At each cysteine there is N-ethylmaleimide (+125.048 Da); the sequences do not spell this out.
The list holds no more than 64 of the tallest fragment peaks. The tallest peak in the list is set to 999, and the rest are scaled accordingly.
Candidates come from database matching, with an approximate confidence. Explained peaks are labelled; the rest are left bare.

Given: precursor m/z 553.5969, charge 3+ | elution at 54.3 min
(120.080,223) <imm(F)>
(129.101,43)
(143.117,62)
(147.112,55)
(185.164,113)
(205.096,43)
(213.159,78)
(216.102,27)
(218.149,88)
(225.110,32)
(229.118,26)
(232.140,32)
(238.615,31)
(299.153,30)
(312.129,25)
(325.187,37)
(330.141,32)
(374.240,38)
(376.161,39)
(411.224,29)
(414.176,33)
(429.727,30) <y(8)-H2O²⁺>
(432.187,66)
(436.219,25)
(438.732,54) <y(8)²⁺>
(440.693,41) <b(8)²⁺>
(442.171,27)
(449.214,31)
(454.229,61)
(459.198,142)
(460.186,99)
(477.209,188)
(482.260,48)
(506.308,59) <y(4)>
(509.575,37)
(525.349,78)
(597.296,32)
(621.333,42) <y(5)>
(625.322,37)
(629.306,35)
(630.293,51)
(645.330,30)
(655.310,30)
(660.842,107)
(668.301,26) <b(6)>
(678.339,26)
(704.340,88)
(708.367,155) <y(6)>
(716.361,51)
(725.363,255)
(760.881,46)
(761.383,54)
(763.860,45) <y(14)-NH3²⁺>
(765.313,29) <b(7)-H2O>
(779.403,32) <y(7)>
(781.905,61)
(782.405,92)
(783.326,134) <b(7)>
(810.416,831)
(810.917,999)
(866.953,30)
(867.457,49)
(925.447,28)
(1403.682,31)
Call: DSQHTVDPASDFLAR 0.90
Mods: none | Theoretical neutral mass: 1657.7696 Da | Mass error: -0.4 ppm | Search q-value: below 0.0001 | Protein match: Clathrin light chain (FGENESH: predicted gene_1.90, A0A0K3C3S7) | Residues: 9-23 | Taxon: Rhodotorula toruloides | Residues whose order the peaks leave open: D1-V6, F12-R15

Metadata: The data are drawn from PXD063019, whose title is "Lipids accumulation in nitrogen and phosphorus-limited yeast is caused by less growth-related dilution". Organisms in this study: Yarrowia lipolytica and Rhodotorula toruloides. The sample: strain: IFO0880; material: cells; method: label-free data-dependent acquisition, Orbitrap Fusion Lumos. Peptides were generated by digestion with trypsin. MS2 fragmentation method: HCD.